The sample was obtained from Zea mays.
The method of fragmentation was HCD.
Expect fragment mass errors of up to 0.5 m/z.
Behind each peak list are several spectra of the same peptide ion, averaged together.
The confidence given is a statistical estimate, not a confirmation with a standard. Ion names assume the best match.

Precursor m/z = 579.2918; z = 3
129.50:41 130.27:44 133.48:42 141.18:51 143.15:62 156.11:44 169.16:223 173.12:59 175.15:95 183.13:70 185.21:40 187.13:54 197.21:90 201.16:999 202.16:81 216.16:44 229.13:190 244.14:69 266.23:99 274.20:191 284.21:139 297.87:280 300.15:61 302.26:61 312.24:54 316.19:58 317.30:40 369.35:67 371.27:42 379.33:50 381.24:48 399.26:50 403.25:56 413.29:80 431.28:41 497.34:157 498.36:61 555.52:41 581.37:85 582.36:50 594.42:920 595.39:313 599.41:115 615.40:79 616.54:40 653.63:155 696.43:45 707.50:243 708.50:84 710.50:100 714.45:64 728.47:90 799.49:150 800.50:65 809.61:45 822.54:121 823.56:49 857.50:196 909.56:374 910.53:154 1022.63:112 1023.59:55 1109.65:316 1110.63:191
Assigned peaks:
201.16  a2
594.42  y6
909.56  y9
1109.65  y11
595.39  y6 isotope
297.87  y6(2+)
707.50  y7
1110.63  y11 isotope
229.13  b2
497.34  y5
653.63  y13(2+)
910.53  y9 isotope
822.54  y8
599.41  a6
1022.63  y10
175.15  y1
708.50  y7 isotope
413.29  b4-H2O
369.35  y3
714.45  b7
498.36  y5 isotope
316.19  b3
1023.59  y10 isotope
312.24  y2
823.56  y8 isotope
696.43  b7-H2O
555.52  y11(2+)
431.28  b4
185.21  y3(2+)
Interpretation: DLSDPVSISDIPGAGHR
Assignment confidence: 0.99
Next best: n/a
Modifications: none | Formula: C73H118N22O27 | Theoretical neutral mass: 1734.8537 Da | Explained intensity: 67%